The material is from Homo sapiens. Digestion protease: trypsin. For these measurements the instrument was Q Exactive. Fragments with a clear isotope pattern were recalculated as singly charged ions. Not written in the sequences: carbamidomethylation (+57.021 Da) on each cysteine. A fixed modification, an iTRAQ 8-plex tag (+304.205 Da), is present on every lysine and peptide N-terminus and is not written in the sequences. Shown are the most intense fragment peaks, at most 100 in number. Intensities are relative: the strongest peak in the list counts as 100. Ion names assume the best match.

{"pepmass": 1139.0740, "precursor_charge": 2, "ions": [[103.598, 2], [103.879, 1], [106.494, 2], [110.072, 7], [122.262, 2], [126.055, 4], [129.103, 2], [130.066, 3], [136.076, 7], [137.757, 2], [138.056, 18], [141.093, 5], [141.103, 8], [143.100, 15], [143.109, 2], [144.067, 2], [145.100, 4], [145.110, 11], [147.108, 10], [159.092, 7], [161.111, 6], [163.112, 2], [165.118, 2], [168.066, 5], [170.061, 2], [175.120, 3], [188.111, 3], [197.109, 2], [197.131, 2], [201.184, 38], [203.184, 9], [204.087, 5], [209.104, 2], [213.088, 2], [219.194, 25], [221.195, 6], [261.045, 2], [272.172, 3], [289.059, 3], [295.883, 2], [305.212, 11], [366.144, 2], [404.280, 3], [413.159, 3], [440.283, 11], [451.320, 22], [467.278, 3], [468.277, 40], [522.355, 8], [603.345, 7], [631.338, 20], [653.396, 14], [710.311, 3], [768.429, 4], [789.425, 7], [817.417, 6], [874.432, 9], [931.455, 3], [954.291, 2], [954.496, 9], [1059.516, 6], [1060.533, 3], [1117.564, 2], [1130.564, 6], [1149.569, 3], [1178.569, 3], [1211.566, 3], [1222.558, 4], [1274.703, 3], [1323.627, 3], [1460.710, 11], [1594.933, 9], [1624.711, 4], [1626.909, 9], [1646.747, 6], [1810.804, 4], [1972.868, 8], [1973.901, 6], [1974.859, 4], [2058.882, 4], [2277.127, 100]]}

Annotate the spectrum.
* 451.320 = y1
* 522.355 = y2
* 653.396 = y3
* 768.429 = y4
* 954.496 = y5
* 1460.710 = y10
* 468.277 = b1
* 631.338 = b2
* 817.417 = b3
* 874.432 = b4
* 931.455 = b5
* 1059.516 = b6
* 1323.627 = b8
* 1624.711 = b10
* 440.283 = a1
* 603.345 = a2
* 789.425 = a3
* 1130.564 = p-NH3++
* 2277.127 = p
* 136.076 = Imm-Y
* 159.092 = Imm-W
* 305.212 = intact tag

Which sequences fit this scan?
YYWGGQYTWDMAK
ID confidence: good, 90%

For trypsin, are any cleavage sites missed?
No missed cleavages.

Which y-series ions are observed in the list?
y1, y2, y3, y4, y5 and y10.

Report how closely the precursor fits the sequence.
The calculated m/z is 1139.0666, so the error is +6.5 ppm.

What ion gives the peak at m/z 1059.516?
The identity of the m/z 1059.516 peak is b6: the first 6 residues (YYWGGQ), charge 1+.